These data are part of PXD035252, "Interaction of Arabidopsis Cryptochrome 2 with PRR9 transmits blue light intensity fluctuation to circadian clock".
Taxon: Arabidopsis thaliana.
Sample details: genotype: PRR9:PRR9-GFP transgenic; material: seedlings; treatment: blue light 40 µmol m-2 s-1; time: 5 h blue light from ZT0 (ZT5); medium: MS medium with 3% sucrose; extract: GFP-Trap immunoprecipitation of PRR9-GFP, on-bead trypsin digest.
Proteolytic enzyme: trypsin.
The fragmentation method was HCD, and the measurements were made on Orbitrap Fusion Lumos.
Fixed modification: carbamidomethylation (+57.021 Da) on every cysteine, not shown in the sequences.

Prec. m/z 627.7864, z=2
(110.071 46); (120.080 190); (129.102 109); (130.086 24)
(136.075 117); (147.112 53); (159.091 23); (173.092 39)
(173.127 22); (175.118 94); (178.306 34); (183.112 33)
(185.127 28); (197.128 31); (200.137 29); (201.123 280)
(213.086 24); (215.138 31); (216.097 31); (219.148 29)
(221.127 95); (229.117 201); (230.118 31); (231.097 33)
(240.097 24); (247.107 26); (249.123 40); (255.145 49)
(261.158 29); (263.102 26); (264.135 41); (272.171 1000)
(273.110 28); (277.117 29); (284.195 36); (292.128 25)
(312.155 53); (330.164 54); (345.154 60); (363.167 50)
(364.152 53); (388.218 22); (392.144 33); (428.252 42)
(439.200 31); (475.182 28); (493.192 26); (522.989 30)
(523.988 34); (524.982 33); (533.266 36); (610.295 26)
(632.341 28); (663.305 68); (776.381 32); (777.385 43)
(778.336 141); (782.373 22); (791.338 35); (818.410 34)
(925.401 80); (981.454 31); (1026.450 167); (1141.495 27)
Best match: VETFDEFDPR (0.99)
Mods: none; Elemental formula: C56H79N13O20; Calculated monoisotopic mass: 1253.5564 Da; Precursor error: +1.4 ppm; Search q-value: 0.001
Fragment ions:
120.080  F immonium
175.118  y1
201.123  a2
213.086  internal DP
221.127  internal TF-CO
229.117  b2
231.097  internal ET
249.123  internal TF
255.145  y2-NH3
263.102  internal FD
272.171  y2
277.117  internal EF
312.155  b3-H2O
330.164  b3
364.152  internal TFD
392.144  internal FDE
493.192  internal ETFD
663.305  y5
778.336  y6
925.401  y7
1026.450  y8